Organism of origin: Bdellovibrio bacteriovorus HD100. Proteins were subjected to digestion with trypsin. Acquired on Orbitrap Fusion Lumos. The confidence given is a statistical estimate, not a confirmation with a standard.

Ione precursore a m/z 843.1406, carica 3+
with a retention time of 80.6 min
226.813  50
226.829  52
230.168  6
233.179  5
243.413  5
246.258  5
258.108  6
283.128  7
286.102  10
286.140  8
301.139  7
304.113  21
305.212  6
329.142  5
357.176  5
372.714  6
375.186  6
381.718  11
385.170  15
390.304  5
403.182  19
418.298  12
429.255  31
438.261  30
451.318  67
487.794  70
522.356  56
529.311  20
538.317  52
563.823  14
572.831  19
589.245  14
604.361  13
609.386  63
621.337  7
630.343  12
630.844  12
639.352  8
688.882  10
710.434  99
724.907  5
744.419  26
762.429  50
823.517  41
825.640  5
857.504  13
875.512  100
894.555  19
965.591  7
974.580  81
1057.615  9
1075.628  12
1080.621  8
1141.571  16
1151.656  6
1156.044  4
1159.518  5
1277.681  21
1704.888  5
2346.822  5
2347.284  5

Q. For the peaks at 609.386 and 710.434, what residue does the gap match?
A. Taking the difference yields 101.048, in agreement with threonine (T), residue mass 101.048.

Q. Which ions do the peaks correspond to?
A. 451.318 [y1], 522.356 [y2], 609.386 [y3], 710.434 [y4], 823.517 [y5], 894.555 [y6], 965.591 [y7], 1080.621 [y8], 1151.656 [y9], 418.298 [b1], 604.361 [b3], 762.429 [b5], 875.512 [b6], 974.580 [b7], 1075.628 [b8], 1277.681 [b10], 1704.888 [b15], 744.419 [b5-H2O], 857.504 [b6-H2O], 1057.615 [b8-H2O], 390.304 [a1], 258.108 [int ADA], 286.102 [int TSD-H2O], 286.140 [int DVA], 304.113 [int TSD], 329.142 [int ADAA], 357.176 [int VADA], 403.182 [int VTSD], 305.212 [cleaved tag]

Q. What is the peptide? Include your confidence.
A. (+304.21)-IADGTIVTSDVADAAITSAK(+304.21)
Assignment confidence: 0.99
Also possible: none found

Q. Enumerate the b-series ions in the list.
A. b1, b3, b5, b6, b7, b8, b10 and b15.